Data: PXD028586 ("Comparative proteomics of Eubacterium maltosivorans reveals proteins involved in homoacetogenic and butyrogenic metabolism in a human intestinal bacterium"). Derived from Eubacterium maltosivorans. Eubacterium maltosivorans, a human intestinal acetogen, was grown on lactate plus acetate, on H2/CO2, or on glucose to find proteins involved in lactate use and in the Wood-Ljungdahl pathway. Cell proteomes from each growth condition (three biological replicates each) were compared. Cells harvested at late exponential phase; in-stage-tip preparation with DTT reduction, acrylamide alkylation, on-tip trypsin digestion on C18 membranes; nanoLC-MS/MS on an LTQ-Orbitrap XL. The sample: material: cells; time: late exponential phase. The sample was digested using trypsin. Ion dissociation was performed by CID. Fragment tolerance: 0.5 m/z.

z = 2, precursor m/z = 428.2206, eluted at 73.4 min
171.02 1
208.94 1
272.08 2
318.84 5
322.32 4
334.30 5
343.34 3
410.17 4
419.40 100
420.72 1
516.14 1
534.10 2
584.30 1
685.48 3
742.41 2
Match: LGTFDFR 0.99
PTMs: none | Formula: C40H58N10O11 | Protein: Dihydrolipoyl dehydrogenase (lpdA, A0A4P9CBA1) | Protein positions: 368-374 | Residues the ladder does not order: L1-G2, T3-D5, F6-R7
Ion assignments:
322.32: y(2)
334.30: y(5)-H2O^2
343.34: y(5)^2
419.40: prec-H2O^2
685.48: y(5)